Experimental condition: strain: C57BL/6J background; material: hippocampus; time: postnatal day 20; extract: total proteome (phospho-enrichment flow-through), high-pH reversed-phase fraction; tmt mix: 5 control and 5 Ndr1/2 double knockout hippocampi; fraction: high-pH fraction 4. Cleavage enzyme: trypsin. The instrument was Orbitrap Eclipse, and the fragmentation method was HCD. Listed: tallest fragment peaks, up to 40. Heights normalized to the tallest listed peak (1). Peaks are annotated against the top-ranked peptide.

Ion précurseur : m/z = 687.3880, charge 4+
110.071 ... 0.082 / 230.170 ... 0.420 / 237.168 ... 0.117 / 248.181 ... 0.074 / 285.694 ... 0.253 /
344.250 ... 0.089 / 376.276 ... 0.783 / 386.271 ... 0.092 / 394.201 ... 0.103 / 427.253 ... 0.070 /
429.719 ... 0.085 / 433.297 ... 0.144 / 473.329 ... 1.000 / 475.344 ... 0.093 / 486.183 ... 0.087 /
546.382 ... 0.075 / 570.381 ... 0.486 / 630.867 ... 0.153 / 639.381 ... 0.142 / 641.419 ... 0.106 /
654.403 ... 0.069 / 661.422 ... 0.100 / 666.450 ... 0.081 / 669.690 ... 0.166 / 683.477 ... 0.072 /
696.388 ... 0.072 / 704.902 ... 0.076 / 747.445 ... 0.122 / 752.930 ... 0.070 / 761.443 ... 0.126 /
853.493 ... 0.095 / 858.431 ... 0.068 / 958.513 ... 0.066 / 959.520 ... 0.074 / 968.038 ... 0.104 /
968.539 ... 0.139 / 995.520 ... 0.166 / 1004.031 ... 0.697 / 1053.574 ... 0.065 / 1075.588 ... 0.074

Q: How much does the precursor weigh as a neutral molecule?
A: (m/z − 1.00728) × 4 = 2745.523 Da.

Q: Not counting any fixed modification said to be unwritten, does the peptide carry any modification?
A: Yes, it has a TMT 6/10/11-plex tag on the N-terminus and a TMT 6/10/11-plex tag on K21.

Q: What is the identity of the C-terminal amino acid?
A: K = lysine.

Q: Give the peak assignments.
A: y1 +K(+229.16) 376.28; y2 +P 473.33; y2 2+ 237.17; y3 +P 570.38; y3 2+ 285.69; y4 +A 641.42; b1 +(+229.16)-R 386.27; b4 +IIA 683.48; b9 2+ 639.38; b10 2+ +M 704.90; b11 2+ +L 761.44; b16 2+ 1004.03; b16 3+ 669.69; b17 2+ +V 1053.57; b4-NH3 666.45; b9-NH3 2+ 630.87; b10-NH3 2+ 696.39; b11-NH3 2+ 752.93; b16-NH3 2+ 995.52; internal PSEGD 486.18; intact tag 230.17

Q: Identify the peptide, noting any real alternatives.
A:
1. (+229.16)-RIIAPPERDMLPSEGDVAPPK(+229.16) (0.99)

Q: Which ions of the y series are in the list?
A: y1, y2, y3 and y4.

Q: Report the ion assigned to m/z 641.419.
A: m/z: 641.419 | Ion: y4 | Description: the last 4 residues (APPK), charge 1+